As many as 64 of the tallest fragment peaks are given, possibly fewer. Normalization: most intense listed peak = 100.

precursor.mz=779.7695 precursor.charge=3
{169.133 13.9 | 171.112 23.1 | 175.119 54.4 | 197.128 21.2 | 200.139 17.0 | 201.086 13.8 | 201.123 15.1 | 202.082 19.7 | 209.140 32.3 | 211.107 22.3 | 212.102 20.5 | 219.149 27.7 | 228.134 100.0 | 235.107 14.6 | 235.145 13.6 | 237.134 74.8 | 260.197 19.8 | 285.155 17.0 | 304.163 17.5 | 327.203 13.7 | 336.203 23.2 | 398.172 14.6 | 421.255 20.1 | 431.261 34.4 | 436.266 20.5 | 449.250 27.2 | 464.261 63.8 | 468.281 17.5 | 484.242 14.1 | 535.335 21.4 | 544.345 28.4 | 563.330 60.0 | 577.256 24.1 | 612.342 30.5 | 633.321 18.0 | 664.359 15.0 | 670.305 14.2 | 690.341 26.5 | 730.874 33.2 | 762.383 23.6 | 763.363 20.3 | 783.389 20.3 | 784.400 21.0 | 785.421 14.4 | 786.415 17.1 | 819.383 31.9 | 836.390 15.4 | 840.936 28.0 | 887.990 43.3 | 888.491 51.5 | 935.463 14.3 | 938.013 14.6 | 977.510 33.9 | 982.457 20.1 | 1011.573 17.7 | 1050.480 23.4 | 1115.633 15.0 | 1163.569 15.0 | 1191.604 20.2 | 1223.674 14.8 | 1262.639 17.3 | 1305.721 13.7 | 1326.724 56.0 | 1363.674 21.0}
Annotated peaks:
228.13,b2
464.26,b4
563.33,b5
1326.72,y12
888.49,y16 2+ 13C
887.99,y16 2+
431.26,y4
544.35,y5
840.94,b15 2+
449.25,PTLH internal
336.20,VHV internal
211.11,b2-NH3
535.34,a5
784.40,b14 2+
436.27,a4
260.20,y2
1011.57,b9
285.16,IGN internal
200.14,a2
1115.63,y10
670.31,PNTDEL internal
327.20,b3
Candidate: VQVHVPTLHPNTDELIIGNIK
How sure: near certain, 99%
Formula: C105H173N29O31
Calculated mass: 2336.2852 Da
Precursor mass error: +0.6 ppm
Explained intensity: 44%
Bond coverage: 11 of 20
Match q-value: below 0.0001
Organism: Phaeodactylum tricornutum
Measured neutral mass: 2336.287 Da
Order not shown by the fragments: V1-Q2, P6-H9, P10-N11, T12-E14, G18-N19, I20-K21

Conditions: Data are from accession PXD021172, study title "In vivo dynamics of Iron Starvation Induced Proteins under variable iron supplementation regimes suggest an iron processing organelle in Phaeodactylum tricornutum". The biological material was derived from Phaeodactylum tricornutum. Sample details: material: cells. The sample was digested using trypsin. MS instrument: Q Exactive Plus.